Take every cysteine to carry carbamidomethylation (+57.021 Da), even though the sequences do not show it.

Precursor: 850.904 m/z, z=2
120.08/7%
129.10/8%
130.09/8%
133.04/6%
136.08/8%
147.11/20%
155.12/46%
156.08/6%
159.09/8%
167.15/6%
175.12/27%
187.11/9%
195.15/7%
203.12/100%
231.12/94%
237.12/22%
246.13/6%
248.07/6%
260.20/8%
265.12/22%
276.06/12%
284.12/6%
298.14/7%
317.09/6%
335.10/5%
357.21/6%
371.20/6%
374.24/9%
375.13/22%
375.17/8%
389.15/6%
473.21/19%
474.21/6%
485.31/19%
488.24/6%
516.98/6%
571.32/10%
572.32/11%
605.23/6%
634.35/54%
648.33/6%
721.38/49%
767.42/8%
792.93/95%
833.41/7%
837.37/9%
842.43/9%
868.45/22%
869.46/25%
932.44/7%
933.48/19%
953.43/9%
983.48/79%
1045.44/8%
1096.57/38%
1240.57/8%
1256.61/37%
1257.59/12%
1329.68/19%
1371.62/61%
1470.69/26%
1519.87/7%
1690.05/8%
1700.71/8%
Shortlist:
- VMVDCIDFSPYNIK	0.99
Mods: only the fixed ones | Formula: C76H117N17O23S2 | Share of listed intensity explained: 56% | Cleavages seen: 11 of 13 | Source protein: Telomere-associated protein RIF1 (RIF1, Q5UIP0) | Position in protein: 762-775 | Taxon: Homo sapiens | Observed mass: 1699.793 Da
Assigned peaks:
- 147.11: y1+
- 260.20: y2+
- 374.24: y3+
- 634.35: y5+
- 721.38: y6+
- 868.45: y7+
- 983.48: y8+
- 1096.57: y9+
- 1256.61: y10+
- 1371.62: y11+
- 1470.69: y12+
- 231.12: b2+
- 129.10: y1-H2O+
- 130.09: y1-NH3+
- 357.21: y3-NH3+
- 203.12: a2+
- 248.07: int(DC-CO)
- 276.06: int(DC)
- 375.13: int(VDC)
- 389.15: int(DCI)
- 120.08: imm F
- 133.04: imm C(cam)
- 136.08: imm Y

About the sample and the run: The sample comes from Homo sapiens. The data were collected using HCD fragmentation.